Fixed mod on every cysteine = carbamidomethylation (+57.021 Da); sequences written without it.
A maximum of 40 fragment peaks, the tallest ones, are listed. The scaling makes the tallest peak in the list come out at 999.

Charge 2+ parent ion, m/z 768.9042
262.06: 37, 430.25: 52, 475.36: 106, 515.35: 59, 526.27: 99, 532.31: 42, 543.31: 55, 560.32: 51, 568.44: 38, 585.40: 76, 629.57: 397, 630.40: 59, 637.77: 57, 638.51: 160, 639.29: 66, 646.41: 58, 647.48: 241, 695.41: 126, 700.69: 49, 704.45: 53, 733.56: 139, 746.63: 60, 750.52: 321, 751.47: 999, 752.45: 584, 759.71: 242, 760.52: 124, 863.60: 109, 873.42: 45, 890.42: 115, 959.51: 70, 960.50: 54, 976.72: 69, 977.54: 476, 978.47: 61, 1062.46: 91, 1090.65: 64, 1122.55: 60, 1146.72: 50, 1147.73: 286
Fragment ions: b2 at 262.06 | b4-NH3 at 430.25 | y4 at 475.36 | a5 at 532.31 | b5-NH3 at 543.31 | b5 at 560.32 | y12-H2O++ at 629.57 | y12++ at 638.51 | a6 at 646.41 | y6 at 647.48 | y13++ at 695.41 | prec-H2O++ at 759.71 | y8 at 863.60 | b8-NH3 at 873.42 | b8 at 890.42 | y9-H2O at 959.51 | y9 at 977.54 | y9 13C at 978.47 | b10 at 1062.46 | y10 at 1090.65 | y11 at 1147.73
Rank 1: FNQGINTDGDALK(+8)K(+8)
Chance of being right: 0.99
Mods: a heavy SILAC label on K13 and a heavy SILAC label on K14 | Mass error: +1.5 ppm | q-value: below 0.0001 | Neutral mass: 1535.794 Da | Stretches of unproven order: T7-D8, G9-D10, A11-K14

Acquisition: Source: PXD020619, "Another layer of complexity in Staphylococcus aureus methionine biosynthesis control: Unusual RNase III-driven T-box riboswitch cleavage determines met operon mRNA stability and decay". Derived from Staphylococcus aureus subsp. aureus str. Newman. Recorded for this sample: strain: Newman; material: cells; medium: chemically defined medium without methionine; treatment: methionine addition after methionine deprivation; dose: 10 mM methionine. Protein digestion was performed with trypsin. Expect fragment mass errors of up to 0.5 m/z.